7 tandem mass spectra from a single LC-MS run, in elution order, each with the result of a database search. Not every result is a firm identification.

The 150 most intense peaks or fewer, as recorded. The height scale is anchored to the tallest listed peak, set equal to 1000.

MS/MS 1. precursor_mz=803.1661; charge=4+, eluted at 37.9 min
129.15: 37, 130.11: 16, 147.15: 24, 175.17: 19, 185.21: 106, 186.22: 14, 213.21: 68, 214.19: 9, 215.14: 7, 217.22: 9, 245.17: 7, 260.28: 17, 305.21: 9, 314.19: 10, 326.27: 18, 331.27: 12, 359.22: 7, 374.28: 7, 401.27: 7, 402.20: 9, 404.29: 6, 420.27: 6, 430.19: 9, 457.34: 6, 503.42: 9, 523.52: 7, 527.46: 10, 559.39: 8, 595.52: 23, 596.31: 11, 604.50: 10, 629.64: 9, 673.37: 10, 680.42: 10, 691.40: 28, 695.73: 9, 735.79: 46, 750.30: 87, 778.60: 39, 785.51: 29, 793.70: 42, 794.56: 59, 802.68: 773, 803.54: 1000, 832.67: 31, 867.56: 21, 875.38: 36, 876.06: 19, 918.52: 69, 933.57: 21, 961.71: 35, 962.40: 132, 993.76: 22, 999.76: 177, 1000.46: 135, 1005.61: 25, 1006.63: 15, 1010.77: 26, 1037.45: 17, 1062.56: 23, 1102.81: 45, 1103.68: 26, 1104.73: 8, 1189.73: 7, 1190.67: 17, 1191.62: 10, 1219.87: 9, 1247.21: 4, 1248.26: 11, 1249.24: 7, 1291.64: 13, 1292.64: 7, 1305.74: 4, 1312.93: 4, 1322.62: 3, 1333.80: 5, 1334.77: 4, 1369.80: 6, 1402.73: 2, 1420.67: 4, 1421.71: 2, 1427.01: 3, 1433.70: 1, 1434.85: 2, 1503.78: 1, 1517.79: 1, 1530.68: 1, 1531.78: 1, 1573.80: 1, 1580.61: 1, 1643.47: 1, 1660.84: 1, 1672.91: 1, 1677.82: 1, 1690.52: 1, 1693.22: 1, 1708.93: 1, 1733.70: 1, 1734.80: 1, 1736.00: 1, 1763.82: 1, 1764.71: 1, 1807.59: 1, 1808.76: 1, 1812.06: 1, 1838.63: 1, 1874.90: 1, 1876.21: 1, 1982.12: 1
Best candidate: VIIMEKGPHPSSTVGLEEDSGKESSSPVALK picked at isotope +1 [confident]
Explained peaks:
* 999.76 = y29^3
* 185.21 = a2
* 918.52 = y27^3
* 213.21 = b2
* 735.79 = y22^3
* 129.15 = y1-18
* 875.38 = y26^3
* 832.67 = y25^3
* 1005.61 = b9
* 147.15 = y1
* 326.27 = b3
* 1037.45 = y30^3
* 260.28 = y2
* 1006.63 = b9 iso1
* 331.27 = y3
* 1248.26 = y25^2
* 527.46 = y5
* 314.19 = y3-17
* 503.42 = b9^2
* 1219.87 = y24^2
* 559.39 = y16^3
* 523.52 = y10^2
* 457.34 = b4

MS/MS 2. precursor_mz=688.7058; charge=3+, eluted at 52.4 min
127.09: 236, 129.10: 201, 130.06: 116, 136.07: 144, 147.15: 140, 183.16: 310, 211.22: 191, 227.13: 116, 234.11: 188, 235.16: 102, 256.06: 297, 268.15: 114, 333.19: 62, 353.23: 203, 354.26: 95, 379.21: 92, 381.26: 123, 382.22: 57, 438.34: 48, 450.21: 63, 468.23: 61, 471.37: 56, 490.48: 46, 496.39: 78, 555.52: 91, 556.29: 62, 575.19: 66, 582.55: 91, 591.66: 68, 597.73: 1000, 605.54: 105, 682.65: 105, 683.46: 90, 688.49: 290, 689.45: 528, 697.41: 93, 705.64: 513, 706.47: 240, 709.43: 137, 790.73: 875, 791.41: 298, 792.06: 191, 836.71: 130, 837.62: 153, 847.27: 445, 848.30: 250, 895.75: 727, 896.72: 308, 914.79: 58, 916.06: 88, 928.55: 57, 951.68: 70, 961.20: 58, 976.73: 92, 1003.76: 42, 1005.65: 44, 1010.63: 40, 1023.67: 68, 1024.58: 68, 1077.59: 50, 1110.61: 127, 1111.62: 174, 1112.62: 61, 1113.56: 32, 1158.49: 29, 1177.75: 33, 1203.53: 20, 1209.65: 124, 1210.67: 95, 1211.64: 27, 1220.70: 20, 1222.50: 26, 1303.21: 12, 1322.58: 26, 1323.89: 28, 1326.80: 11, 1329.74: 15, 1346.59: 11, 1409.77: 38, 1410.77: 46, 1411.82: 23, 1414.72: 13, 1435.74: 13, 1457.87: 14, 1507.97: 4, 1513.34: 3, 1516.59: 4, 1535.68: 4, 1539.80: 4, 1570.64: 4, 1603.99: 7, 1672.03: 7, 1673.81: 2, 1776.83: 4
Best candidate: GSEPLGISIVSGEKGGVYVSK picked at isotope +1 [confident]
Explained peaks:
* 597.73 = y18^3
* 790.73 = y16^2
* 895.75 = y18^2
* 705.64 = y14^2
* 847.27 = y17^2
* 256.06 = b3-18
* 127.09 = b2-18
* 353.23 = b4-18
* 129.10 = y1-18
* 234.11 = y2
* 837.62 = y8
* 136.07 = imm. Y
* 147.15 = y1
* 709.43 = y7
* 1110.61 = y11
* 1209.65 = y12
* 605.54 = y12^2
* 682.65 = parent-18^3
* 1210.67 = y12 iso1
* 697.41 = b15-18^2
* 496.39 = y4
* 1023.67 = y10
* 333.19 = y3
* 468.23 = b10-18^2
* 1005.65 = y10-18
* 1003.76 = y20^2
* 1409.77 = y14
* 1322.58 = y13

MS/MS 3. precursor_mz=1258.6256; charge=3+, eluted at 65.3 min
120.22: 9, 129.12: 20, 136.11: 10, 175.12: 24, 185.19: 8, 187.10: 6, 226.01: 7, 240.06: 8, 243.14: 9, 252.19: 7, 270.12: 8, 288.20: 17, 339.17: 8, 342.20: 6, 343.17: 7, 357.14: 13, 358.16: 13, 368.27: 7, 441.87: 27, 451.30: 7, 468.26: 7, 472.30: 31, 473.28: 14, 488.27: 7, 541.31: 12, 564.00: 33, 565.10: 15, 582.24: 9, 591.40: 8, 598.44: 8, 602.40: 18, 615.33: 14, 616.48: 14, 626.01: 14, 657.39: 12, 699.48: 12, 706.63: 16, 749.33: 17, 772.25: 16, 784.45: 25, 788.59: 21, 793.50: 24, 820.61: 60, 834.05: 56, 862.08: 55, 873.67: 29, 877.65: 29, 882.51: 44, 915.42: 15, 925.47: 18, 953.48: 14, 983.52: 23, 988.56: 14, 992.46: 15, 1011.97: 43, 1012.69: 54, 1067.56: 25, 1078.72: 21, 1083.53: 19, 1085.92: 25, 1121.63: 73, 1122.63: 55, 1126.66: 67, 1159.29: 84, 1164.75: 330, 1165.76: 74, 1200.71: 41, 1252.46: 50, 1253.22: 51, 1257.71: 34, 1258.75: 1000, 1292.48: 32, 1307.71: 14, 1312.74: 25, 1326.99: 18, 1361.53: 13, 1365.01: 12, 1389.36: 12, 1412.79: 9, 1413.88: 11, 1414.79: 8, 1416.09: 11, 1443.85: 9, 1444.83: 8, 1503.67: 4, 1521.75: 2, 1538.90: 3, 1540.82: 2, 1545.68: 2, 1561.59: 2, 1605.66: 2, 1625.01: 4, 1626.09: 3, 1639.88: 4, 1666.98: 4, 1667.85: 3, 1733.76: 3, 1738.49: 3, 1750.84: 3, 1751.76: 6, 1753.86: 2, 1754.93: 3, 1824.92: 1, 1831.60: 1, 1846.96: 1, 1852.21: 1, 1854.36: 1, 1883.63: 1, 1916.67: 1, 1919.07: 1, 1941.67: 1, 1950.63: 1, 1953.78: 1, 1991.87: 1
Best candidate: RVSTSAFGSSNSSFSTFPTASPGSLGEPFPANKPSLR picked at isotope +1 [probable]; RVSTSAFGSSN(deam)SSFSTFPTASPGSLGEPFPANKPSLR [unlikely]
A deamidated peptide is hard to tell from a heavier isotope of the unmodified one.
Explained peaks (top candidate):
* 1126.66 = y10
* 834.05 = y16^2
* 1253.22 = y24^2
* 1252.46 = parent-18^3
* 882.51 = y8
* 1011.97 = y20^2
* 564.00 = y10^2
* 472.30 = y4
* 877.65 = y17^2
* 441.87 = y8^2
* 1312.74 = y12
* 1085.92 = y21^2
* 175.12 = y1
* 129.12 = a1
* 602.40 = b6
* 288.20 = y2
* 749.33 = b7
* 357.14 = y3-18
* 120.22 = imm. F
* 591.40 = b12^2
* 270.12 = y2-18
* 343.17 = b3
* 1824.92 = y18

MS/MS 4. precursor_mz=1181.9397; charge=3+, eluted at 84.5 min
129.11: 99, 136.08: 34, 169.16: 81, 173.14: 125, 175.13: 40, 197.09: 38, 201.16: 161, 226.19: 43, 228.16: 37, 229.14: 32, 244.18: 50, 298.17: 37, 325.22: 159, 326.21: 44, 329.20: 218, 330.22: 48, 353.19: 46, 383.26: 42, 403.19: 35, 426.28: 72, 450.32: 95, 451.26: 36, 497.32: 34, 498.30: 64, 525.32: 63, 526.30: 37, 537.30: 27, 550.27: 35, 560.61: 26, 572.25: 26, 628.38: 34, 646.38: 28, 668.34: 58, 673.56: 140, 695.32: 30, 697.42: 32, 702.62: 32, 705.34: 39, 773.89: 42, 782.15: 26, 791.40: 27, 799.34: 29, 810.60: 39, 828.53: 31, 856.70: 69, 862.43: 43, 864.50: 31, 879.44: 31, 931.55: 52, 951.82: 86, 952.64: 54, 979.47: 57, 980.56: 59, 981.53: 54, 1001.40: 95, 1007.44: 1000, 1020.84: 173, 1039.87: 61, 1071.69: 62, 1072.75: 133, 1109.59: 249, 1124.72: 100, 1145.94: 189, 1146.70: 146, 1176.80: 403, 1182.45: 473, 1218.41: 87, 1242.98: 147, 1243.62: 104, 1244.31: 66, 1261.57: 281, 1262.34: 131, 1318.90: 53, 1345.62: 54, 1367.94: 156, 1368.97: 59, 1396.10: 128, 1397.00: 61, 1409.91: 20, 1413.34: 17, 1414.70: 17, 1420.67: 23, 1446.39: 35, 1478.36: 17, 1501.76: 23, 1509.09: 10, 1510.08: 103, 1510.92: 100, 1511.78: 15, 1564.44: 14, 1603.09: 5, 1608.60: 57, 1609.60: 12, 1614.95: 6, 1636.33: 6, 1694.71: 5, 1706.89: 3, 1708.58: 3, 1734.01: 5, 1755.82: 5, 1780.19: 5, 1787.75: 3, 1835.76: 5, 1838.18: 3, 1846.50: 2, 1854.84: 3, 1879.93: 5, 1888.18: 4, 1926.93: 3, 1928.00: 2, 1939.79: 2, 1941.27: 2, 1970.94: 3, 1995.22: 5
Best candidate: TVQPVPMGPDGLPVDASAVSNN(deam)YIQTLGRDFRK [unlikely]; TVQPVPMGPDGLPVDASAVSN(deam)NYIQTLGRDFRK [unlikely]; TVQPVPMGPDGLPVDASAVSNNYIQ(deam)TLGRDFRK [unlikely]
Positional isomers that this scan does not fully resolve.
Explained peaks (top candidate):
* 1007.44 = y28^3
* 1176.80 = y21^2
* 1261.57 = y23^2 or a13
* 1109.59 = y31-18^3 or y31-17^3
* 329.20 = b3
* 1020.84 = y18^2
* 201.16 = b2
* 1367.94 = y25^2
* 1072.75 = y30^3
* 1396.10 = y26^2
* 173.14 = a2
* 1510.08 = y28^2
* 129.11 = y1-18
* 1001.40 = y28-18^3
* 450.32 = y3
* 426.28 = b4
* 525.32 = b5
* 1608.60 = y30^2
* 810.60 = b8
* 451.26 = y3 iso1
* 136.08 = imm. Y

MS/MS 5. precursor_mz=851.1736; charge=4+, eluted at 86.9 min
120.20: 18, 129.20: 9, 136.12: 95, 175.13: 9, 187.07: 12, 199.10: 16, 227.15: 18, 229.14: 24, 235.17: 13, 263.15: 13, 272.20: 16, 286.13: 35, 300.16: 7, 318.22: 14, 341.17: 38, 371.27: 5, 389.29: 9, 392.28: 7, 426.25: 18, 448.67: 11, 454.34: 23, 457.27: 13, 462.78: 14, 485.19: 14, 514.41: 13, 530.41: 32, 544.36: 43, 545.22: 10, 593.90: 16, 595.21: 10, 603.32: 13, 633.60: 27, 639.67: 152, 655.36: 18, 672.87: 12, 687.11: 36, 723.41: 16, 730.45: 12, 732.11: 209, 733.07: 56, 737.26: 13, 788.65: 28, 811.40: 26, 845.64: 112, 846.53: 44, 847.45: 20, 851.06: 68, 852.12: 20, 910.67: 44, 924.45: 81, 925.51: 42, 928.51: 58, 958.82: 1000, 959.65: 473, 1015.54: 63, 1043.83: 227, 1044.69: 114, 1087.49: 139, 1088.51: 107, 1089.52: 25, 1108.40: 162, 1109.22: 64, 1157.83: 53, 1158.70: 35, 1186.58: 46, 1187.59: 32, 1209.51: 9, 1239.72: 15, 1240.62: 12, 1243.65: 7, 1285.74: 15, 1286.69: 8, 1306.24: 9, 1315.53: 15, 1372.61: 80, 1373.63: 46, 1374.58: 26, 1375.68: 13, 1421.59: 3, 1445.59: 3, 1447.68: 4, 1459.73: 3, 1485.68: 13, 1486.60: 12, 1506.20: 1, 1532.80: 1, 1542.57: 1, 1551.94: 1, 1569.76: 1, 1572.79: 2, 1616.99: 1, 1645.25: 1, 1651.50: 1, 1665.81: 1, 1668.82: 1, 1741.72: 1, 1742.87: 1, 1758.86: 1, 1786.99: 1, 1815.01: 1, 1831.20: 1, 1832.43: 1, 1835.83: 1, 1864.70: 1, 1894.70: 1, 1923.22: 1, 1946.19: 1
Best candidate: FEAHPNDLYVEGLPEN(deam)IPFRSPSWYGIPR [likely]
Explained peaks:
* 958.82 = y16^2
* 1043.83 = y18^2
* 732.11 = y12^2
* 1108.40 = y19^2
* 639.67 = y16^3
* 1087.49 = b9
* 845.64 = y14^2
* 1088.51 = b9 iso1
* 136.12 = imm. Y
* 924.45 = b8
* 1372.61 = b12
* 1015.54 = y17^2
* 1186.58 = b10
* 1373.63 = b12 iso1
* 910.67 = y15^2
* 544.36 = b9^2
* 925.51 = b8 iso1
* 687.11 = b12^2
* 1187.59 = b10 iso1
* 788.65 = y13^2
* 811.40 = b7

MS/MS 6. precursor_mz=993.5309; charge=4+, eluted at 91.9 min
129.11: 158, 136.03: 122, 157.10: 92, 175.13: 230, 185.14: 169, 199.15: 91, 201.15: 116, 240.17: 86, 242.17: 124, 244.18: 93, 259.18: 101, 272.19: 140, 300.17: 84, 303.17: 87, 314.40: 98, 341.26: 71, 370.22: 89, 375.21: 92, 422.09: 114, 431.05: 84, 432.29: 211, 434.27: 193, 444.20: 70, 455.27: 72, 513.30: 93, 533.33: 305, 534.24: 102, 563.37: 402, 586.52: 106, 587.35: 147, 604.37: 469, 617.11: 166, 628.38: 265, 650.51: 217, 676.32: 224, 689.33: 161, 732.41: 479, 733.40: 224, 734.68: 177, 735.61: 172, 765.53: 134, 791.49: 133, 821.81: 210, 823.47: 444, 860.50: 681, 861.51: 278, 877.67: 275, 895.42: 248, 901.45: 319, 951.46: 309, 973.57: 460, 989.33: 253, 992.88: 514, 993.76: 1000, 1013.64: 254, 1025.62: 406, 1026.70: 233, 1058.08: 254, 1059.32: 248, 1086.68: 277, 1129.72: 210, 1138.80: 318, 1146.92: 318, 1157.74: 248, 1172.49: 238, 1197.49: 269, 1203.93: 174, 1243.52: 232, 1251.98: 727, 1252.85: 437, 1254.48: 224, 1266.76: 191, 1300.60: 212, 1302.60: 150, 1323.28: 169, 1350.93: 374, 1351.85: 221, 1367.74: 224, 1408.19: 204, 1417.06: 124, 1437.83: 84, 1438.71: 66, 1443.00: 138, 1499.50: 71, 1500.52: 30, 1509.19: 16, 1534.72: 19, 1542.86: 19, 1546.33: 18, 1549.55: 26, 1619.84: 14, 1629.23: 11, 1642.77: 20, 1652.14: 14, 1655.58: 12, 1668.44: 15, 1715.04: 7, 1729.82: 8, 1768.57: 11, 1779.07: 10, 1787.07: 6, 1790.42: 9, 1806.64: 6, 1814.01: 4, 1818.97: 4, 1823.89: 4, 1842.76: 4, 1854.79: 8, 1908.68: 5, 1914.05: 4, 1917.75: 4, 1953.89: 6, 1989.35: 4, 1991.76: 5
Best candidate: LKENDQILAINDTPLDQNISHQQAIALLQQATGSLR picked at isotope +1 [possible]; LKENDQILAINDTPLDQNISHQ(deam)QAIALLQQATGSLR [unlikely]; LKENDQILAINDTPLDQN(deam)ISHQQAIALLQQATGSLR [unlikely]; LKENDQILAINDTPLDQ(deam)NISHQQAIALLQQATGSLR [unlikely]
Explained peaks (top candidate):
* 1251.98 = y23^2
* 860.50 = y8
* 732.41 = y7
* 604.37 = y6
* 973.57 = y9
* 823.47 = b7-18
* 1025.62 = b9
* 1350.93 = b24^2
* 1146.92 = y21^2 or b31^3
* 1138.80 = b10
* 533.33 = y5
* 861.51 = y8 iso1
* 1086.68 = y10
* 1157.74 = y11
* 1026.70 = b9 iso1
* 175.13 = y1
* 733.40 = y7 iso1
* 1367.74 = b12
* 432.29 = y4
* 1302.60 = y24^2
* 587.35 = y6-17
* 1443.00 = b26^2
* 1417.06 = y26^2
* 242.17 = b2
* 534.24 = y5 iso1
* 513.30 = b9^2
* 375.21 = y3
* 157.10 = y1-18
* 303.17 = y6^2
* 431.05 = y8^2
* 1499.50 = b27^2
* 1509.19 = y28^2

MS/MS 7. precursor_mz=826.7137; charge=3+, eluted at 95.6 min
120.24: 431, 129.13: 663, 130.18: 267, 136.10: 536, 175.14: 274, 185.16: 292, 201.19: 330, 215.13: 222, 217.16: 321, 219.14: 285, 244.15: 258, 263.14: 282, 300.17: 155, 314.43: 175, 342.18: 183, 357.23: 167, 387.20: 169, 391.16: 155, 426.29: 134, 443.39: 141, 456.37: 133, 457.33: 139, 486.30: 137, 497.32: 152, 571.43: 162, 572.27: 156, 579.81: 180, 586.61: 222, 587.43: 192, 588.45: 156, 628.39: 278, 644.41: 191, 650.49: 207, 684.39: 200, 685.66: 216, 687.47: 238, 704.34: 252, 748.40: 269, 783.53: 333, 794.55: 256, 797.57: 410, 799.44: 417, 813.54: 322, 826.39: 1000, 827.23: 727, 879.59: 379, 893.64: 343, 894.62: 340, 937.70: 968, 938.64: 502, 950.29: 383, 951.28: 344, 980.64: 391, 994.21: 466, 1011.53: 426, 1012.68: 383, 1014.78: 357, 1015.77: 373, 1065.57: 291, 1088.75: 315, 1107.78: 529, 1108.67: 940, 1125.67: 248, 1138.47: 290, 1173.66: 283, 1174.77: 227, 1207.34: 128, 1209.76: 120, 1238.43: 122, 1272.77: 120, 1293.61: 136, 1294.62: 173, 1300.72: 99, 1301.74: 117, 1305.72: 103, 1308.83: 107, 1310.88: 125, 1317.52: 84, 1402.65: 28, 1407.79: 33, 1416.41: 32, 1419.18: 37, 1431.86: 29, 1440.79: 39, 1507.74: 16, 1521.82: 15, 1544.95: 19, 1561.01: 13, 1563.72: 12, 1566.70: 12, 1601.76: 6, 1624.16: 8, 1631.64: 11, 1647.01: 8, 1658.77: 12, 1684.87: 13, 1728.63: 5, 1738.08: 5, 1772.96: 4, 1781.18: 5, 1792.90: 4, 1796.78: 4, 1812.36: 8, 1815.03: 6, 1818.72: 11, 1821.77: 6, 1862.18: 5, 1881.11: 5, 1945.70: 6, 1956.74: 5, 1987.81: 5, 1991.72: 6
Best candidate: DKAKEDTTGPEEAGDVDDLLDMI picked at isotope +1 [confident]
Explained peaks:
* 937.70 = b18^2
* 1107.78 = b21^2
* 994.21 = b19^2
* 879.59 = b17^2
* 813.54 = b16-18^2
* 1173.66 = b22^2
* 263.14 = y2
* 244.15 = b2
* 687.47 = b6
* 443.39 = b4
* 426.29 = b4-17
* 1301.74 = b12
* 1305.72 = y12
* 1416.41 = y13-18

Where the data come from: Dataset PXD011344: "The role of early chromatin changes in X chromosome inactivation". Material from Mus musculus was analysed. The study examines the order of chromatin and transcription changes during X chromosome loss of activity, induced by doxycycline-driven Xist expression in female mouse embryonic stem cells. To find HDAC3 interaction partners, anti-FLAG immunoprecipitations from endogenously 3xFLAG-tagged HDAC3 cells were compared with untagged parental cells by label-free mass spectrometry, in five replicates each. Conditions of this sample: strain: TX1072 female embryonic stem cell line or derived clone; material: embryonic stem cell nuclear extract; extract: anti-FLAG immunoprecipitation, on-bead digest. The peptides result from digestion with trypsin. Run on Orbitrap Fusion, fragmented with HCD. Fragment masses are of low resolution, good to about 0.5 m/z.